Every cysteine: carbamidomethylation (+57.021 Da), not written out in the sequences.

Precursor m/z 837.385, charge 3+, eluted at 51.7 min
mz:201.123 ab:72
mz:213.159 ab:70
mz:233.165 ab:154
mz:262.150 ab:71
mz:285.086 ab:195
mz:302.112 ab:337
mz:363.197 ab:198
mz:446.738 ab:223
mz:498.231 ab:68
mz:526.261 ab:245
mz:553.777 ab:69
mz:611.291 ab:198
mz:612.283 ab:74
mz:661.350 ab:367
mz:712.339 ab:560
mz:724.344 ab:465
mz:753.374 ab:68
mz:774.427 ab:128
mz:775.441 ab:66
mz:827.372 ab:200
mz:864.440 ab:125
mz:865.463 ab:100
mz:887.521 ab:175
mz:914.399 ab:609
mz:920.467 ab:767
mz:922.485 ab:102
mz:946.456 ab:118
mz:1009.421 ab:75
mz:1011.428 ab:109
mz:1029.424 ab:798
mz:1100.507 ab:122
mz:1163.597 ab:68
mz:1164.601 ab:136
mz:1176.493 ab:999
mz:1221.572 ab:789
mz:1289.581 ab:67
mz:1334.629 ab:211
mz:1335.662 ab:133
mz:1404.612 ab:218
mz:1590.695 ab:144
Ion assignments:
  213.159 b2
  262.150 y2
  302.112 WD internal
  363.197 y3
  498.231 PVWD internal
  526.261 y4
  553.777 b9(2+)
  611.291 b10(2+)
  712.339 y5
  724.344 b6
  827.372 y6
  914.399 y7
  920.467 b8
  1011.428 y8-18
  1029.424 y8
  1176.493 y9
  1221.572 b10
  1289.581 y10
  1404.612 y11
  1590.695 y12
Best hit: LVVHDCPVWDIFDSDWYTSR, 99%
Mods: only the fixed ones | Chemical formula: C115H160N28O34S | Calculated monoisotopic mass: 2509.1372 Da | Bond coverage: 13 of 19 | Taxon: Homo sapiens | Neutral mass: 2509.133 Da

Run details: Sampled organism(s): Homo sapiens. Sample conditions: run type: fraction series; strain: MHCC97H; material: cells; health: hepatocellular carcinoma; method: Q Exactive, data-dependent LC-MS/MS; fraction: fraction 14. MS/MS fragmentation: HCD.